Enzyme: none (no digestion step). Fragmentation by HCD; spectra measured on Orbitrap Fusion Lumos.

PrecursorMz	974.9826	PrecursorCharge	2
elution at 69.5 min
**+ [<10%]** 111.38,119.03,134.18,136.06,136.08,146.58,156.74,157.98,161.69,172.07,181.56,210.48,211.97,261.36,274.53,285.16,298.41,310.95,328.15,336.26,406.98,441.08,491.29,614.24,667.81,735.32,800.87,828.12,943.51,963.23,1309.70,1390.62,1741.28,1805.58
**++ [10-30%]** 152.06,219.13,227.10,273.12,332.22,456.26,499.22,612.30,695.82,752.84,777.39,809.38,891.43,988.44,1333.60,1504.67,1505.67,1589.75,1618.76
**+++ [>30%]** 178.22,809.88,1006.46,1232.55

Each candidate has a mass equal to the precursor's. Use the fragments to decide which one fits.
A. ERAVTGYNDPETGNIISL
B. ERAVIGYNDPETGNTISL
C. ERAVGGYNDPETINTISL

ERAVTGYNDPETGNIISL, candidate A. How many b and y ions does each candidate match? 14 for A, 4 for B and 4 for C.

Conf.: very high, 99%
Assigned peaks: immonium Y (136.08), internal GN (172.07), y2 (219.13), internal PE (227.10), internal TGN (273.12), internal GNI (285.16), y3 (332.22), b4 (456.26), internal PETGN (499.22), internal PETGNI (612.30), b13^2 (695.82), b14^2 (752.84), b7 (777.39), b15^2 (809.38), b15^2+i (809.88), b8 (891.43), y9 (943.51), b9-18 (988.44), b9 (1006.46), b11 (1232.55), b12 (1333.60), b13 (1390.62), b14 (1504.67), b14+i (1505.67)